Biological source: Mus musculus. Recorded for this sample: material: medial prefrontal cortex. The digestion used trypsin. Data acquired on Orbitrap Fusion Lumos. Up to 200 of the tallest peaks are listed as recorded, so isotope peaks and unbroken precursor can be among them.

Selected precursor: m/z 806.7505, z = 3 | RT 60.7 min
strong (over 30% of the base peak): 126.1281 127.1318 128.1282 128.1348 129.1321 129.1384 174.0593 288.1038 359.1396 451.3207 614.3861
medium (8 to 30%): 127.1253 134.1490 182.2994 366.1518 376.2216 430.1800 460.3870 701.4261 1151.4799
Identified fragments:
y1 +K[+304.2071]: 451.3207
y2 +Y: 614.3861
y3 +S: 701.4261
b1 +[+42.0106]-M: 174.0593
b2 +N: 288.1038
b3 +A: 359.1396
b4 +A: 430.1800
reporter: 126.1281
reporter: 127.1253
reporter: 127.1318
reporter: 128.1282
reporter: 128.1348
reporter: 129.1321
reporter: 129.1384
reporter: 134.1490
Call: [+42.0106]-MNAAAEAEFNILLATDSYK[+304.2071]
Confidence: good, 90%
Could also be: nothing close
Modifications: acetylation on the N-terminus and a TMTpro tag on K19
Theoretical neutral mass: 2417.2109 Da
Precursor mass error: +7.7 ppm
Intensity explained: 86%
Cleavages seen: 7 of 18
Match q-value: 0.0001
From protein: Nicotinamide phosphoribosyltransferase (Nampt, Q99KQ4)
Species: Mus musculus
Precursor neutral mass: 2417.230 Da